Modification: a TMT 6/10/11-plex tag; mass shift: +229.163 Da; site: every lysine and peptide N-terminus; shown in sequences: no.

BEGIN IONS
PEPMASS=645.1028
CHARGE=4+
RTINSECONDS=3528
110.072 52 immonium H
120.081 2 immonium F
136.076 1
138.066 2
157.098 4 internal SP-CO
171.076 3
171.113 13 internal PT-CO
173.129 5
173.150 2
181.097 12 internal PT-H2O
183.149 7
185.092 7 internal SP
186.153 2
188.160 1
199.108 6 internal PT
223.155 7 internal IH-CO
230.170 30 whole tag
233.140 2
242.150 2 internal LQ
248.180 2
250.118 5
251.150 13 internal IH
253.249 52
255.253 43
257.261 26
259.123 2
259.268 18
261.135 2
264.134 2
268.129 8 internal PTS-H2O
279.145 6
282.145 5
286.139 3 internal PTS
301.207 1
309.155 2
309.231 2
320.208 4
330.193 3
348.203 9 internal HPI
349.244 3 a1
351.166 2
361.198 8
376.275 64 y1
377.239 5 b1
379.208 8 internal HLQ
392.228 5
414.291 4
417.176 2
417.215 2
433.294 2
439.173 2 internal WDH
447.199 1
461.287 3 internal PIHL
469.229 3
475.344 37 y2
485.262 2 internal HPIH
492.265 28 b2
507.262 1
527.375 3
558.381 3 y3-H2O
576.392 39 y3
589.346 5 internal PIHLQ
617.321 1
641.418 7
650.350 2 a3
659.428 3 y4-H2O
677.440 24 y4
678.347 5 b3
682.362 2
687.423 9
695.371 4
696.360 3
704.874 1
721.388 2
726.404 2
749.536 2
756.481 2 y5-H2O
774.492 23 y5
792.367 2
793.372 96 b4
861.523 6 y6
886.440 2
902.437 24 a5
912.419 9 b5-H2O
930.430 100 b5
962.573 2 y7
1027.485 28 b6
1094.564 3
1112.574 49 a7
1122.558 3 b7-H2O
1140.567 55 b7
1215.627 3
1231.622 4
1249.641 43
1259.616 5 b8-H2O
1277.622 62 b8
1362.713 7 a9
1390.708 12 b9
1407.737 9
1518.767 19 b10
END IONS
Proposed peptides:
  FDWDHPIHLQPTSPTTVK	confident, 99%
PTMs: only the fixed ones
Calculated monoisotopic mass: 2576.3793 Da
Share of listed intensity explained: 73%
Source protein: UDP-glucose 6-dehydrogenase (KIW84_036069, A0A9D4Y3M5)
Location: 381-398
Stretches of unproven order: none

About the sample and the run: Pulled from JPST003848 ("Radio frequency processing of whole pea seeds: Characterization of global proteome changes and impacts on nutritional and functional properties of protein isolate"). Species of origin: Lathyrus oleraceus subsp. oleraceus. The sample: material: seed protein isolate. Proteolysis was carried out with trypsin. MS/MS acquired on Q Exactive.